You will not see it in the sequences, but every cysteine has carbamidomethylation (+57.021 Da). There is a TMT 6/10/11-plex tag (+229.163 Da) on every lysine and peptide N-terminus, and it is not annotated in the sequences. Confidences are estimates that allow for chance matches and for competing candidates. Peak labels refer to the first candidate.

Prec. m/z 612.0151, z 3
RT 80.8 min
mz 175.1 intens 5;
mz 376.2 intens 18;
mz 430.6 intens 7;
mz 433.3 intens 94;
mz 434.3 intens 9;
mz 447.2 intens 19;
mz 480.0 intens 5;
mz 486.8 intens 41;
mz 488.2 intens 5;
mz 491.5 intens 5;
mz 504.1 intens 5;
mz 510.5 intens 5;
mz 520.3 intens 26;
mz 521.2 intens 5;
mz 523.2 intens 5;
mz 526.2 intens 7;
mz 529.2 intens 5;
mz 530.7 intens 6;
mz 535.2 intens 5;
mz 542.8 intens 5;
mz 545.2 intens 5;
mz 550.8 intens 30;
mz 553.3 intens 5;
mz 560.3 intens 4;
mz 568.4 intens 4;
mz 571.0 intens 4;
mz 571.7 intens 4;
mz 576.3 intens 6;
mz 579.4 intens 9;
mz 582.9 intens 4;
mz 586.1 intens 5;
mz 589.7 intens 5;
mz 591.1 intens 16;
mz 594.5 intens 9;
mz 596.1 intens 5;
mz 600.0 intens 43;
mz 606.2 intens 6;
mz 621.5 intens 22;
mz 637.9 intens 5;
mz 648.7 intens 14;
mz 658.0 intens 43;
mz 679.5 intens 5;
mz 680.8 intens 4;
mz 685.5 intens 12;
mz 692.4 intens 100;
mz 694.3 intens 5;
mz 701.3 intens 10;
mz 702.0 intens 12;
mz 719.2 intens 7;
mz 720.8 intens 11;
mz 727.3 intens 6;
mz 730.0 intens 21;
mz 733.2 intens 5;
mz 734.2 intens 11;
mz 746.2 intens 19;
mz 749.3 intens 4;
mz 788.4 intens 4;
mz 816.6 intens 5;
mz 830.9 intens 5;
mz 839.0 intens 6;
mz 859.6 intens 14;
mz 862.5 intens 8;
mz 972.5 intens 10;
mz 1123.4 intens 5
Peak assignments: y1 376.2, y2 433.3, y3 520.3, y4 621.5, y6 862.5, y7 2+ 488.2, b3 545.2, b5 788.4, b6 859.6, b7 972.5, b7 2+ 486.8, b8 2+ 550.8, b10 2+ 658.0, b11 2+ 701.3, b12 2+ 730.0, b11-H2O 2+ 692.4, b12-H2O 2+ 720.8, y2 iso1 434.3, y3 iso1 521.2
Putative peptide: DTVENAIQITSGK
Conf.: secure, 99%
Modified residues: only the fixed ones
Formula: C73[13C]8H138N18[15N]2O27
Calculated monoisotopic mass: 1833.0249 Da
Share of listed intensity explained: 58%
Bonds covered: 9 of 12
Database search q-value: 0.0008
Species: Homo sapiens
Measured neutral mass: 1833.023 Da
Residues the ladder does not order: D1-V3, E4-N5

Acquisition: The biological source of the sample is Homo sapiens. Sample details: fraction: 2. The protease here was trypsin. The peptide ions were fragmented by CID; the mass spectrometer was Orbitrap Fusion Lumos. Fragment tolerance: 0.5 m/z.